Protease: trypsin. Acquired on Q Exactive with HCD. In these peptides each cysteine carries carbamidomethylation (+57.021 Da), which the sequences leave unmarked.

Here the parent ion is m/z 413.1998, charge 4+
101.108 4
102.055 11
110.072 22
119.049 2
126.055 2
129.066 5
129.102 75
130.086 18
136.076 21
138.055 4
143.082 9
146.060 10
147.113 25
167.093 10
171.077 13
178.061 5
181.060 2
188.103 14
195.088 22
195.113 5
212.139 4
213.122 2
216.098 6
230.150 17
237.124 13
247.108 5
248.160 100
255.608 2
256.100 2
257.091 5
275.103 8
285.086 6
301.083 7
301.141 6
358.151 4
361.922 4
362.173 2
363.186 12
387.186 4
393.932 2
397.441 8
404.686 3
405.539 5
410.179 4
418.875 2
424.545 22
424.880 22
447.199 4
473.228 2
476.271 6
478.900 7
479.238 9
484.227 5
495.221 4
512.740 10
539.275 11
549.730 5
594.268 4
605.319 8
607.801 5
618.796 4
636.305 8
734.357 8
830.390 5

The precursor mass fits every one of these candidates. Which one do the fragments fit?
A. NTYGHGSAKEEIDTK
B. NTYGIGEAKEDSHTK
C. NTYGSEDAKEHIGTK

Answer: A, NTYGHGSAKEEIDTK. b and y ion matches: 12 for A, 8 for B and 8 for C.

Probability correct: 99%
Identified fragments: 101.11 imm K, 102.06 imm E, 110.07 imm H, 129.10 y1-H2O, 130.09 y1-NH3, 136.08 imm Y, 147.11 y1, 167.09 internal GH-CO, 188.10 a2, 195.09 internal GH, 216.10 b2, 230.15 y2-H2O, 248.16 y2, 358.15 internal YGH, 363.19 y3, 387.19 internal KEE, 405.54 y11+++, 424.55 y12+++, 424.88 y12+++ M+1, 476.27 y4, 478.90 y13+++, 479.24 y13+++ M+1, 539.28 y10++, 605.32 y5, 607.80 y11++, 734.36 y6